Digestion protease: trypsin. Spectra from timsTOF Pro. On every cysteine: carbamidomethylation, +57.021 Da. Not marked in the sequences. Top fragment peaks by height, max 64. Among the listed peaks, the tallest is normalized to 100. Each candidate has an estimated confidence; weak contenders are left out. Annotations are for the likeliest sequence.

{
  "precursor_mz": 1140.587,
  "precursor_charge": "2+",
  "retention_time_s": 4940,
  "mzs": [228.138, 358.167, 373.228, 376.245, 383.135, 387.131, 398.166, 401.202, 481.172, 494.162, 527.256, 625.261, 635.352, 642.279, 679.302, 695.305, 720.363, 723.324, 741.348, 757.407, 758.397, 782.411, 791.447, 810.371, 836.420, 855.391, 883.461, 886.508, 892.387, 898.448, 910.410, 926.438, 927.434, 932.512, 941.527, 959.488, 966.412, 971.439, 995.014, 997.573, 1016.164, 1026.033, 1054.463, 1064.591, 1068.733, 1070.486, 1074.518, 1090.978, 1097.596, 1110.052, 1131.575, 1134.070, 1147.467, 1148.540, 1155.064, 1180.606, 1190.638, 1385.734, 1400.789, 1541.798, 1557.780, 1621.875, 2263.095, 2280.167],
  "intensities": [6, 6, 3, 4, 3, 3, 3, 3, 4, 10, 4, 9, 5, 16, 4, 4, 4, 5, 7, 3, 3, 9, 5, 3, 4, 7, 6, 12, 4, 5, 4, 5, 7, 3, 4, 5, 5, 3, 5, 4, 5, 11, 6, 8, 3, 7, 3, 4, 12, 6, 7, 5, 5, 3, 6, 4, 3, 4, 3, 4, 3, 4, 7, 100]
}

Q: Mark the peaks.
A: y5 = 635.352 | y6 +F = 782.411 | y7 +T = 883.461 | y9 +TL = 1097.596 | y19++ = 1026.033 | b6 = 642.279 | b7 +V = 741.348 | b8 +N = 855.391 | b9 +A = 926.438 | b11 +GS = 1070.486 | y15-NH3 = 1621.875 | b4-H2O = 383.135 | b6-NH3 = 625.261 | b7-H2O = 723.324 | b10-NH3 = 966.412 | parent-H2O++ = 1131.575

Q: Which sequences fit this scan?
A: DNGNQIVNAGSLTLTFNNLFK (prob. 0.99)

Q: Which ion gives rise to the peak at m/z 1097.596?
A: m/z 1097.596: y9, the last 9 residues (TLTFNNLFK), charge 1+.

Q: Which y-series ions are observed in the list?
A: y5, y6, y7, y9 and y19.